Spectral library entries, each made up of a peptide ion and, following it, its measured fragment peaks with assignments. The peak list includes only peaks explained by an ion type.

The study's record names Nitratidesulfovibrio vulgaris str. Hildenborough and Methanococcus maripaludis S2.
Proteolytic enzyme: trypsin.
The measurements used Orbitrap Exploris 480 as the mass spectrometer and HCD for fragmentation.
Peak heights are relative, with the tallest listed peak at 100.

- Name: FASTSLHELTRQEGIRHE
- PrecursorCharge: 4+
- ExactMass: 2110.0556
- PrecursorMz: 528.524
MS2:
110.07, 21% = imm. H
120.08, 100% = imm. F
131.08, 2% = int. AS-CO
159.08, 2% = int. AS
161.09, 3% = int. ST-CO
171.08, 2% = int. ST-H2O
189.09, 3% = int. ST
191.12, 27% = a2
219.11, 11% = b2
240.10, 1% = int. QE-H2O
258.11, 5% = int. QE
285.12, 2% = y2
371.24, 1% = int. LTR
502.26, 13% = y12+++
512.77, 1% = y8++
524.02, 1% = parent-H2O++++
539.95, 3% = y13+++
540.29, 4% = y13+++ isotope
563.30, 5% = y9++
568.97, 11% = y14+++
602.65, 12% = y15+++
610.83, 2% = y10-H2O++
613.32, 9% = b11-H2O++
613.83, 14% = b11-H2O++ isotope
619.84, 11% = y10++
631.66, 53% = y16+++
655.34, 32% = b17+++
675.85, 2% = y11-NH3++
684.36, 24% = y11++
744.37, 3% = b7
752.89, 34% = y12++
809.43, 9% = y13++
843.94, 1% = y14-H2O++
852.95, 19% = y14++
868.44, 2% = y7
903.47, 6% = y15++
946.98, 2% = y16++
Match confidence: very high

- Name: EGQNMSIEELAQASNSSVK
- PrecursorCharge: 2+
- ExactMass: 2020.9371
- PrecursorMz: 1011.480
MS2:
101.07, 13% = imm. Q
129.10, 20% = y1-H2O
130.09, 5% = y1-NH3
147.11, 12% = y1
186.09, 5% = int. GQ
243.11, 6% = int. QN
246.09, 6% = int. NM
246.18, 5% = y2
297.12, 17% = b3-H2O
300.13, 4% = int. GQN
315.13, 9% = b3
333.21, 6% = y3
411.17, 29% = b4-H2O
412.15, 18% = b4-NH3
420.25, 12% = y4
429.17, 17% = b4
534.29, 13% = y5
542.21, 38% = b5-H2O
543.19, 13% = b5-NH3
560.22, 21% = b5
621.32, 35% = y6
629.23, 15% = b6-H2O
630.22, 10% = b6-NH3
647.25, 9% = b6
692.36, 53% = y7
742.32, 14% = b7-H2O
743.31, 10% = b7-NH3
760.33, 9% = b7
803.40, 12% = y8-NH3
820.42, 47% = y8
871.37, 6% = b8-H2O
874.44, 7% = y9-NH3
891.46, 74% = y9
1000.42, 8% = b9-H2O
1001.40, 6% = b9-NH3
1002.49, 16% = parent-H2O++
1002.97, 13% = parent-NH3++
1004.54, 43% = y10
1018.42, 6% = b9
1115.56, 4% = y11-H2O
1116.55, 4% = y11-NH3
1131.51, 5% = b10
1133.58, 47% = y11
1202.53, 5% = b11
1244.62, 14% = y12-H2O
1245.61, 8% = y12-NH3
1262.63, 100% = y12
1375.71, 43% = y13
1444.72, 8% = y14-H2O
1462.75, 75% = y14
1593.80, 11% = y15
Match confidence: very high